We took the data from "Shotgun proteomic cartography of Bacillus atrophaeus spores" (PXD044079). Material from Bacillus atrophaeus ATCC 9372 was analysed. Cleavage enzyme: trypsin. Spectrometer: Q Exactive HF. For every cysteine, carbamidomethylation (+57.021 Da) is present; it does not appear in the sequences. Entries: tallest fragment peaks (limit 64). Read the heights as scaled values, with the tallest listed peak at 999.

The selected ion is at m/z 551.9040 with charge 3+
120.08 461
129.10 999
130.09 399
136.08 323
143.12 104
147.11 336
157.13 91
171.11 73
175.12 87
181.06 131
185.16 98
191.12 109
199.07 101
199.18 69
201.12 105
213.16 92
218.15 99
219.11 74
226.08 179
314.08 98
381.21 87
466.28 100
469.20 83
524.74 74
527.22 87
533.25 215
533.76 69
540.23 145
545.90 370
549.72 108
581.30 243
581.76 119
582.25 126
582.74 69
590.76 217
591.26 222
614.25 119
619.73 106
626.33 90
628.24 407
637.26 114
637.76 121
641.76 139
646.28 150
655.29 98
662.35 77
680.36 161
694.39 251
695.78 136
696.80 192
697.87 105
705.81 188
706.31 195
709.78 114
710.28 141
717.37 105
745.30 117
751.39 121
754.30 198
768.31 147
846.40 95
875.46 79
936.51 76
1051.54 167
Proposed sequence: ENTEDIYAGIEYAK and a calcium ion in place of two protons (+37.947 Da), position not fixed by the fragments
Confidence: high
Protein: Isocitrate dehydrogenase [NADP] (BATR1942_12350, A0ABM5M049); Location: 145-158; Measured neutral mass: 1652.690 Da
Peak assignments: 147.11 [y1 +K], 218.15 [y2 +A], 381.21 [y3 +Y], 680.36 [y6 +GIE], 751.39 [y7 +A], 590.76 [y10^2 +D[+37.9469]IY], 655.29 [y11^2 +E], 705.81 [y12^2 +T], 129.10 [y1-H2O], 130.09 [y1-NH3], 201.12 [y2-NH3], 662.35 [y6-H2O], 581.76 [y10-H2O^2], 582.25 [y10-NH3^2], 646.28 [y11-H2O^2], 696.80 [y12-H2O^2], 226.08 [b2-H2O], 545.90 [p-H2O^3], 136.08 [Y immonium], 591.26 [y10^2 M+1], 706.31 [y12^2 M+1]